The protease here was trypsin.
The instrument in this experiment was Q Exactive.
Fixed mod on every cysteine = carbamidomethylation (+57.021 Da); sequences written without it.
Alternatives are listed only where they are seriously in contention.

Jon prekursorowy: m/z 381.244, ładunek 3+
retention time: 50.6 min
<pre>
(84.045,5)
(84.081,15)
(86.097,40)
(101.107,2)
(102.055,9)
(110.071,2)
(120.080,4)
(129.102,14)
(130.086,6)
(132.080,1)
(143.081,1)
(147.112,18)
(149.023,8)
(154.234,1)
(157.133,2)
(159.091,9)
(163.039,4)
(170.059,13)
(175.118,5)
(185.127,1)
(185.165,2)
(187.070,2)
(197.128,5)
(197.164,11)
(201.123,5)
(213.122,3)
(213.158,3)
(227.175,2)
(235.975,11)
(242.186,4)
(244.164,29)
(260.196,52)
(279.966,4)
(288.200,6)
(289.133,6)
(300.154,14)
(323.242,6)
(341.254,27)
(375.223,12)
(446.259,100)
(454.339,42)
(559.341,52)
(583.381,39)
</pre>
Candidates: {"KVLLEIADLK": "almost certain"}
Mods: none | Molecular formula: C53H96N12O15 | Theoretical neutral mass: 1140.7118 Da | Matched intensity: 78% | Order not fixed by the main ion series: K1-L3
Assigned peaks:
84.045  immonium E-18
84.081  immonium K-17
86.097  immonium L/I
101.107  a(1)
102.055  immonium E
129.102  y(1)-18
130.086  y(1)-17
147.112  y(1)
157.133  int IA-28
185.127  int IA
185.165  int VL-28
187.070  int AD
213.158  int VL
227.175  int LL
242.186  y(2)-18
260.196  y(2)
300.154  int IAD
323.242  b(3)-18
341.254  b(3)
375.223  y(3)
446.259  y(4)
454.339  b(4)
559.341  y(5)
583.381  b(5)